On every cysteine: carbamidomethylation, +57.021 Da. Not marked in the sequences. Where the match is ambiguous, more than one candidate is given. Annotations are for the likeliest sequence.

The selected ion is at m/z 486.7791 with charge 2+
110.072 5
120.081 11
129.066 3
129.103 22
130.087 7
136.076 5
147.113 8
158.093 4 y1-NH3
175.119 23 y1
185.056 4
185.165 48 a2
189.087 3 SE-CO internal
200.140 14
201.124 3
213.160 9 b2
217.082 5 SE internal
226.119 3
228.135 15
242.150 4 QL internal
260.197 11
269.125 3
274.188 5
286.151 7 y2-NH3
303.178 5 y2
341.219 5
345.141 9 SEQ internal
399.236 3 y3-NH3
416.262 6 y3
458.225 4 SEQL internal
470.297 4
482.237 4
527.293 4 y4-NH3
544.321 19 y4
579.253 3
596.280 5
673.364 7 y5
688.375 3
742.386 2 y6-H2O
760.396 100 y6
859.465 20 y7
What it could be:
#1 IVSEQLQR: 99%
Modified residues: none | Chemical formula: C41H73N13O14 | Error: +3.8 ppm | Backbone bonds with an ion: 7 of 7 | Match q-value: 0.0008 | Protein match: Centrosomal protein of 135 kDa (Cep135, Q6P5D4) | Protein positions: 671-678 | Taxon: Mus musculus | Neutral mass: 971.544 Da

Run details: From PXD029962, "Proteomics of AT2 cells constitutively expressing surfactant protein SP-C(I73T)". Sample source (organism): Mus musculus. Recorded for this sample: strain: C57BL/6J; material: isolated lung alveolar type 2 cells; genotype: Sftpc I73T knock-in (I73T/CreERT). The peptides come from proteins digested with trypsin. The fragmentation method was HCD, and the measurements were made on Q Exactive HF.